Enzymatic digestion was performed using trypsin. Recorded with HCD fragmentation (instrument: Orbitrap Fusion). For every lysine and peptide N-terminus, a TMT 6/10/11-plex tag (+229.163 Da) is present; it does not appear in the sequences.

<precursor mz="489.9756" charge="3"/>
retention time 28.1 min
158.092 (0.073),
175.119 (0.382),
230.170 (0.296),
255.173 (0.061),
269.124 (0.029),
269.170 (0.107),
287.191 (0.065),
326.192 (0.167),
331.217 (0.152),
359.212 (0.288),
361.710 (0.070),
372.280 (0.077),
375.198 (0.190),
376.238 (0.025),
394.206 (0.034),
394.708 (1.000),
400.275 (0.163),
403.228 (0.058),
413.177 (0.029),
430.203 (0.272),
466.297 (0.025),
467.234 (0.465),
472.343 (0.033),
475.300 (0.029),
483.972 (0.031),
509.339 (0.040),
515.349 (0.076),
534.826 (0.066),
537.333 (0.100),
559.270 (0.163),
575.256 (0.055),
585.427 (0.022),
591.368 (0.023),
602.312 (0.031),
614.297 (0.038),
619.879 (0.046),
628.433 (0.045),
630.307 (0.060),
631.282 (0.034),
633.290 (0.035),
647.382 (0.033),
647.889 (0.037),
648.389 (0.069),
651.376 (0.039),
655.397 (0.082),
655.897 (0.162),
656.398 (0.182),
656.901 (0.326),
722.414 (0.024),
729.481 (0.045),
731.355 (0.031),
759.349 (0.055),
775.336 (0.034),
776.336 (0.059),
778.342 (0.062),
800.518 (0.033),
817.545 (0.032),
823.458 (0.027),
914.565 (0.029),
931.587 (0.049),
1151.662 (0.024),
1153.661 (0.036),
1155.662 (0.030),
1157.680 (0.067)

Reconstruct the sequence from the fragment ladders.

For precursor m/z 489.9756 and charge 3+: neutral mass 1466.905 Da.

y series, C-terminal end first, starting from the mass of water plus a proton (19.018):
y1 175.119: +156.101 = R
y? 817.545: +642.426 = residues not identified by this step
y? 931.587: +114.042 = N
MH+ exceeds the last y ion by 536.33, corresponding to residues not identified by this step

b ions in order from the N-terminus, measured from a proton (1.007):
b1 287.191: +286.184 = G with the terminal +229.16
b2 400.275: +113.084 = L/I
b3 537.333: +137.058 = H
b4 651.376: +114.043 = N
b5 722.414: +71.038 = A
b6 823.458: +101.044 = T
Delta (MH+ - H2O - last b): 626.44 = residues not identified by this step

Joining the ladders at b 823.458 and y 175.119: 470.34 = a gap, perhaps K(+229.16) + L/I

Reading, N- to C-terminus: GLHNAT[gap 470.34]R (unresolved stretches are given as masses). Read L as L or I.

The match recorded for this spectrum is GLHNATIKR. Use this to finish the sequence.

- IK(+229.16): calculated 470.342, observed 470.34
Peptide mass: 1466.909 Da (calculated).

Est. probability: 0.99
Interpreted peaks: y1 (175.119); y5 (817.545); y6 (931.587); y6²⁺ (466.297); y7²⁺ (534.826); y8²⁺ (591.368); b1 (287.191); b2 (400.275); b3 (537.333); b3²⁺ (269.170); b4 (651.376); b4²⁺ (326.192); b5 (722.414); b5²⁺ (361.710); b6 (823.458); y1-NH3 (158.092); y2-NH3 (515.349); y3-NH3 (628.433); y4-NH3 (729.481); y5-NH3 (800.518); y6-NH3 (914.565); b6-H2O²⁺ (403.228); a2 (372.280); a3 (509.339); parent-H2O³⁺ (483.972); whole tag (230.170)